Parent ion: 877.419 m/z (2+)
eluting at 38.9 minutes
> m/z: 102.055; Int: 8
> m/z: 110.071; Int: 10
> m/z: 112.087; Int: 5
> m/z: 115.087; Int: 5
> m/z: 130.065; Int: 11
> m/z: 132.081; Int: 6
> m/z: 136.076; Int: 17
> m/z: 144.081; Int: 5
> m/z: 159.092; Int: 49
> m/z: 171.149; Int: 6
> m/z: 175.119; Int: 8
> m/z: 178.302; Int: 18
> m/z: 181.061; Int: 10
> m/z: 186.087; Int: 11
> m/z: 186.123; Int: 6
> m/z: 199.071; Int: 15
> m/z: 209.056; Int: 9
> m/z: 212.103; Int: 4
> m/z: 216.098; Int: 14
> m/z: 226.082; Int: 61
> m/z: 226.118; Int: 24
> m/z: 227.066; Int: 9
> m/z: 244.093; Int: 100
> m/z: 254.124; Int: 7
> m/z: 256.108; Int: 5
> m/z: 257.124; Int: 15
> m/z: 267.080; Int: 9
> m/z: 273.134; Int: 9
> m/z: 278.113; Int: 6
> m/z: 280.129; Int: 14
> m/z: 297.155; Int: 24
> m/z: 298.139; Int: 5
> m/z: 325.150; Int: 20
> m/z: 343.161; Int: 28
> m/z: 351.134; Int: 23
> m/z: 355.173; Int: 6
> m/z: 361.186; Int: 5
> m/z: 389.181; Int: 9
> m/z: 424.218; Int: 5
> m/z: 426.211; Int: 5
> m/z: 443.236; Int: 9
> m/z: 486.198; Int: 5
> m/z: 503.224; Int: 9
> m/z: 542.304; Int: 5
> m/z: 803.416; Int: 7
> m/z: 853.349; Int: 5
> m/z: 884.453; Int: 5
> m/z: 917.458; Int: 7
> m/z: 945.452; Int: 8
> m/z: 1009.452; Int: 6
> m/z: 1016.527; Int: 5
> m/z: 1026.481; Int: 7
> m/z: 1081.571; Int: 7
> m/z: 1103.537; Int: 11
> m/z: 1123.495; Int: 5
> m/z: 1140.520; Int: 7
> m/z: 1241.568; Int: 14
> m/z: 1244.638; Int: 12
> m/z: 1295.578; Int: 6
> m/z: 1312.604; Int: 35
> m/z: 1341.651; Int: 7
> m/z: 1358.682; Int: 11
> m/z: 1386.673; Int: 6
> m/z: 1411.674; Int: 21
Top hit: ENVVATNRPQYNWY [99%]
Calculated monoisotopic mass: 1752.8220 Da
Order not shown by the fragments: E1-N2, P9-N12, W13-Y14
Ion assignments:
> m/z: 102.055; Int: 8 a1
> m/z: 110.071; Int: 10 unknown
> m/z: 112.087; Int: 5 imm(R-NH3)
> m/z: 115.087; Int: 5 unknown
> m/z: 130.065; Int: 11 unknown
> m/z: 132.081; Int: 6 unknown
> m/z: 136.076; Int: 17 imm(Y)
> m/z: 144.081; Int: 5 unknown
> m/z: 159.092; Int: 49 imm(W)
> m/z: 171.149; Int: 6 unknown
> m/z: 175.119; Int: 8 unknown
> m/z: 178.302; Int: 18 unknown
> m/z: 181.061; Int: 10 unknown
> m/z: 186.087; Int: 11 unknown
> m/z: 186.123; Int: 6 unknown
> m/z: 199.071; Int: 15 unknown
> m/z: 209.056; Int: 9 unknown
> m/z: 212.103; Int: 4 unknown
> m/z: 216.098; Int: 14 a2
> m/z: 226.082; Int: 61 b2-H2O
> m/z: 226.118; Int: 24 int(PQ)
> m/z: 227.066; Int: 9 b2-NH3
> m/z: 244.093; Int: 100 b2
> m/z: 254.124; Int: 7 unknown
> m/z: 256.108; Int: 5 unknown
> m/z: 257.124; Int: 15 unknown
> m/z: 267.080; Int: 9 unknown
> m/z: 273.134; Int: 9 unknown
> m/z: 278.113; Int: 6 int(YN)
> m/z: 280.129; Int: 14 unknown
> m/z: 297.155; Int: 24 unknown
> m/z: 298.139; Int: 5 unknown
> m/z: 325.150; Int: 20 b3-H2O
> m/z: 343.161; Int: 28 b3
> m/z: 351.134; Int: 23 unknown
> m/z: 355.173; Int: 6 unknown
> m/z: 361.186; Int: 5 unknown
> m/z: 389.181; Int: 9 int(PQY)
> m/z: 424.218; Int: 5 b4-H2O
> m/z: 426.211; Int: 5 unknown
> m/z: 443.236; Int: 9 int(ATNR)
> m/z: 486.198; Int: 5 unknown
> m/z: 503.224; Int: 9 int(PQYN)
> m/z: 542.304; Int: 5 unknown
> m/z: 803.416; Int: 7 unknown
> m/z: 853.349; Int: 5 y6-NH3
> m/z: 884.453; Int: 5 b8
> m/z: 917.458; Int: 7 unknown
> m/z: 945.452; Int: 8 unknown
> m/z: 1009.452; Int: 6 y7-NH3
> m/z: 1016.527; Int: 5 unknown
> m/z: 1026.481; Int: 7 y7
> m/z: 1081.571; Int: 7 unknown
> m/z: 1103.537; Int: 11 unknown
> m/z: 1123.495; Int: 5 y8-NH3
> m/z: 1140.520; Int: 7 y8
> m/z: 1241.568; Int: 14 y9
> m/z: 1244.638; Int: 12 unknown
> m/z: 1295.578; Int: 6 y10-NH3
> m/z: 1312.604; Int: 35 y10
> m/z: 1341.651; Int: 7 unknown
> m/z: 1358.682; Int: 11 a12
> m/z: 1386.673; Int: 6 b12
> m/z: 1411.674; Int: 21 y11

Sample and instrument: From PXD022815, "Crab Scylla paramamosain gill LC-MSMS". The sample is from Scylla paramamosain. The peptides result from digestion with trypsin. Data were collected with HCD fragmentation on Orbitrap Fusion Lumos.